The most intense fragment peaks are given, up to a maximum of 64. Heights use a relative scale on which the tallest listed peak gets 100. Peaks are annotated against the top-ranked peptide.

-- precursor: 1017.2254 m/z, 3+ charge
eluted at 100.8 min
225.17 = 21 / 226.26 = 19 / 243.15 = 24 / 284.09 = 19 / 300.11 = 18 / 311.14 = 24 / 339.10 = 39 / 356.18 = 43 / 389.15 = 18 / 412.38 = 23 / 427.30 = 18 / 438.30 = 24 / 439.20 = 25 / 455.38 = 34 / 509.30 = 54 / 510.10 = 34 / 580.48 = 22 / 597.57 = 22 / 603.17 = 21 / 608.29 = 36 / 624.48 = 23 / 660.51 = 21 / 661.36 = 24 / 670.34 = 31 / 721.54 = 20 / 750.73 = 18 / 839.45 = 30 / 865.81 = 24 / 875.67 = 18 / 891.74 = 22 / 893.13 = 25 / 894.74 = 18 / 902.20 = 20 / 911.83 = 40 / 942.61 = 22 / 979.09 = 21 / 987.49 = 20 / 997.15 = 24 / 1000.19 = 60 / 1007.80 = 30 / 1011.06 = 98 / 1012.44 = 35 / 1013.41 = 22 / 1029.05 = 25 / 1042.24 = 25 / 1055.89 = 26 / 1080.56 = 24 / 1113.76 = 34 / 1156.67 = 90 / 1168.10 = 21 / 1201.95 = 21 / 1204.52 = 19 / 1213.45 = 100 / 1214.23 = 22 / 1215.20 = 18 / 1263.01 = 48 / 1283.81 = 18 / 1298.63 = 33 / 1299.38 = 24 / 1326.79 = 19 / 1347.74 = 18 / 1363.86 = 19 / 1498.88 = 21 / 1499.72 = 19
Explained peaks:
660.51 y6
875.67 y8 +SK
1156.67 y11 +PLA
1326.79 y13 +IG
1498.88 y15 +GD
891.74 y18²⁺ +LGL
1055.89 y22²⁺
1263.01 y26²⁺
1298.63 y27²⁺ +A
1347.74 y28²⁺ +V
243.15 b2 +QN
356.18 b3 +L
455.38 b4 +V
225.17 b2-H2O
339.10 b3-NH3
509.30 b5-NH3
608.29 b6-NH3
1080.56 b11-H2O
1363.86 b14-H2O
427.30 a4
438.30 b4-NH3 or y8²⁺
721.54 y14²⁺ or b7-NH3
1213.45 y25²⁺ or y12
1499.72 y15 iso1
Match: QNLVAVLSN[Deamidated]GTAVLGLGDIGPLASKPVMEGK
Confidence: low
Measured neutral mass: 3048.654 Da

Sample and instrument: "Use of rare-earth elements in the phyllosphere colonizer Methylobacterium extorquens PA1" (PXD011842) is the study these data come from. Organism: Methylorubrum extorquens PA1. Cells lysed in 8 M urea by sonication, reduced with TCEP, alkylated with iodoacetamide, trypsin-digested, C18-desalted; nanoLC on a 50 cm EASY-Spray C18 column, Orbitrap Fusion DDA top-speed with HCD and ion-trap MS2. Conditions of this sample: strain: PA1; material: bacterial cells. Digestion was done with trypsin. For these measurements the instrument was Orbitrap Fusion and fragmentation was done by HCD. Fragment masses are of low resolution, good to about 0.5 m/z.